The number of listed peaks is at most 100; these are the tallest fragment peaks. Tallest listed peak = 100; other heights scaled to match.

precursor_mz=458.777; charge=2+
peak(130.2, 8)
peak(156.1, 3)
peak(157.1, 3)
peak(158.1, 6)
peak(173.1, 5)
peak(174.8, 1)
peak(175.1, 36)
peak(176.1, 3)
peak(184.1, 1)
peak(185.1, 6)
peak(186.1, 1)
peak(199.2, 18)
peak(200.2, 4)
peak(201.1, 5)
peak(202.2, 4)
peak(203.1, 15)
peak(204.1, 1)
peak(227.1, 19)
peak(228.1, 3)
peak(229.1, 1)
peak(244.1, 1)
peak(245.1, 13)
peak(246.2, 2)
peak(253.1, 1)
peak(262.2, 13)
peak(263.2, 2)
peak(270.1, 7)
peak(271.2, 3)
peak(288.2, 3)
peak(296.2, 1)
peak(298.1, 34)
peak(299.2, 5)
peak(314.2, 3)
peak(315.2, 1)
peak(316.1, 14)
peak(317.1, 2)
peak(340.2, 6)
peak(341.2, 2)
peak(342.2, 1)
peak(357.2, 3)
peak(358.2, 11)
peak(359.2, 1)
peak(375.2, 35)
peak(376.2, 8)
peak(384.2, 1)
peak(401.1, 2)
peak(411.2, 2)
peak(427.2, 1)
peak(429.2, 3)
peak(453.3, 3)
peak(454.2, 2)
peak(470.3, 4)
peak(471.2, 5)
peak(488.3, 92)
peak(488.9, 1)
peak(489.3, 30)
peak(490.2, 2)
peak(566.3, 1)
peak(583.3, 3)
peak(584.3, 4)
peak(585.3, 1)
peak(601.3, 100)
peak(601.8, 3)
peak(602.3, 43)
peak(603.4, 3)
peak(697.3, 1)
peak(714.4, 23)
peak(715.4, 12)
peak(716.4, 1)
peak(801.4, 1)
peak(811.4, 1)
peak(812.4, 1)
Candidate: DSLLLLSR (confident, 99%)
PTMs: none
Chemical formula: C40H73N11O13
Calculated monoisotopic mass: 915.5389 Da
Bond coverage: 6 of 7
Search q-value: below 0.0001
Observed mass: 915.539 Da
Ion assignments:
m/z 601.3: y_5
m/z 488.3: y_4
m/z 175.1: y_1
m/z 375.2: y_3
m/z 298.1: b_3-H2O
m/z 714.4: y_6
m/z 203.1: b_2
m/z 316.1: b_3
m/z 262.2: y_2
m/z 245.1: y_2-NH3 or y_4++
m/z 715.4: y_6 isotope
m/z 358.2: y_3-NH3
m/z 376.2: y_3 isotope
m/z 158.1: y_1-NH3
m/z 185.1: b_2-H2O
m/z 471.2: y_4-NH3
m/z 584.3: y_5-NH3
m/z 470.3: y_4-H2O
m/z 157.1: y_1-H2O
m/z 429.2: b_4
m/z 583.3: y_5-H2O
m/z 288.2: a_3
m/z 357.2: y_3-H2O
m/z 359.2: y_3-NH3 isotope
m/z 585.3: y_5-NH3 isotope

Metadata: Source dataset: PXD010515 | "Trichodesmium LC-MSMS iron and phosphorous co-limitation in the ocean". Organism(s): Trichodesmium erythraeum IMS101. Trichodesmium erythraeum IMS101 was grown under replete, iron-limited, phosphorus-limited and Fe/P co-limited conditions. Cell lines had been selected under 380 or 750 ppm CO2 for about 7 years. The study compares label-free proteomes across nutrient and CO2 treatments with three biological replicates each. Sample conditions: strain: IMS101. Digestion of the proteins employed trypsin. Instrument used: Orbitrap Fusion. Expect fragment mass errors of up to 0.5 m/z.